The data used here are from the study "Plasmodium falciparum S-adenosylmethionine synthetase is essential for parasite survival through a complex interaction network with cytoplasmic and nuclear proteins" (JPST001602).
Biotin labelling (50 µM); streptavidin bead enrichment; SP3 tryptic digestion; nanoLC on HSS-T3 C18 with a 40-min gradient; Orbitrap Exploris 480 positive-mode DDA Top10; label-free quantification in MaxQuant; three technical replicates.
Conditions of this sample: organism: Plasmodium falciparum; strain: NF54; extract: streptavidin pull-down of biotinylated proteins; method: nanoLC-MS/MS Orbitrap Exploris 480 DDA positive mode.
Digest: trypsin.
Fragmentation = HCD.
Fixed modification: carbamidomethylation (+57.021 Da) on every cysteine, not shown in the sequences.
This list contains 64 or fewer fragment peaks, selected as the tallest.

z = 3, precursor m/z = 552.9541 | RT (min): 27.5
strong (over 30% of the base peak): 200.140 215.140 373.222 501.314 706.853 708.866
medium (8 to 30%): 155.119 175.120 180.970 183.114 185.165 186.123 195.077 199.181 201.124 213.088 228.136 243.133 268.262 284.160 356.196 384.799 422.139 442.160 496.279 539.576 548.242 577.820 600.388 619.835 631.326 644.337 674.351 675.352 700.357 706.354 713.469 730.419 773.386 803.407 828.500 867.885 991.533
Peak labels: 175.12 -> y1 +R, 373.22 -> y3 +PT, 501.31 -> y4 +K, 600.39 -> y5 +V, 713.47 -> y6 +I, 828.50 -> y7 +D, 496.28 -> y8++ +Y, 577.82 -> y9++ +Y, 228.14 -> b2 +NI, 356.20 -> b3 +Q, 706.35 -> y11-H2O++, 706.85 -> y11-NH3++, 200.14 -> a2, 442.16 -> int YYD
Candidates:
1) NIQM(ox)YYDIVKPTR	99%
Modified residues: oxidation on M4 | Calculated monoisotopic mass: 1655.8341 Da | Precursor mass error: +3.8 ppm | Share of listed intensity explained: 45% | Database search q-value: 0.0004